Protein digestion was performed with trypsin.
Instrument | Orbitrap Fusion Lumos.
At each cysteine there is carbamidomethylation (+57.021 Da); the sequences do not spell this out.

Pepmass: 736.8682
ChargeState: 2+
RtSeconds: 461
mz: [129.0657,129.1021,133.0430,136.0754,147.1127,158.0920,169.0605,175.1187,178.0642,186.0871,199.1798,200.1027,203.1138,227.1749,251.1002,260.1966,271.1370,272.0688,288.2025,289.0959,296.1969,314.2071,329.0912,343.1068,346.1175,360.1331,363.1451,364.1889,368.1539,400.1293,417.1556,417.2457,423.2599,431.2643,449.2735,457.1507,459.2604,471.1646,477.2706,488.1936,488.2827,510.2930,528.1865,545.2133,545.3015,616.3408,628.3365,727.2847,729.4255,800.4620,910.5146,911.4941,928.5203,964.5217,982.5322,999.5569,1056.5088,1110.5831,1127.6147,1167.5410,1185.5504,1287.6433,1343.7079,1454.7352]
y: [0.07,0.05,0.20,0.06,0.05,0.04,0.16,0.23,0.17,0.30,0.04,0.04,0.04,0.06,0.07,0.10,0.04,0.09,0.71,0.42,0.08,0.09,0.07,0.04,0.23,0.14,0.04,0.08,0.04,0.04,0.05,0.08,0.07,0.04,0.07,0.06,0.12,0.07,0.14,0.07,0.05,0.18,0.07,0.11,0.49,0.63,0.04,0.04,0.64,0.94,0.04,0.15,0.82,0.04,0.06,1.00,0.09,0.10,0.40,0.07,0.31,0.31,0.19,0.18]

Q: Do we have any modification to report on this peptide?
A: Nope.

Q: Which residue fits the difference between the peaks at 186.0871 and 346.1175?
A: The gap comes to 160.0304. The residue that fits is cysteine (C) with carbamidomethylation, residue mass 160.0306.

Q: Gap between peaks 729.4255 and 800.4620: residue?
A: A gap of 71.0365 fits alanine (A), residue mass 71.0371.

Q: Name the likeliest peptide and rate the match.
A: GQCQAQALAGAELR (prob. 0.99)

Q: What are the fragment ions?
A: 999.5569 is y10, 800.4620 is y8, 928.5203 is y9, 288.2025 is y2, 729.4255 is y7, 616.3408 is y6, 545.3015 is y5, 289.0959 is internal QC, 1127.6147 is y11, 1287.6433 is y12, 186.0871 is b2, 346.1175 is b3, 175.1187 is y1, 133.0430 is Imm-C(cam), 169.0605 is b2-17, 911.4941 is y9-17, 360.1331 is internal CQA, 545.2133 is b5, 1110.5831 is y11-17, 417.2457 is y3, 329.0912 is b3-17, 488.1936 is internal QCQA, 528.1865 is b5-17, 129.0657 is internal AG, 457.1507 is b4-17, 982.5322 is y10-17, 488.2827 is y4, 417.1556 is internal QCQ, 910.5146 is y9-18, 727.2847 is b7-17, 200.1027 is internal QA, 158.0920 is a2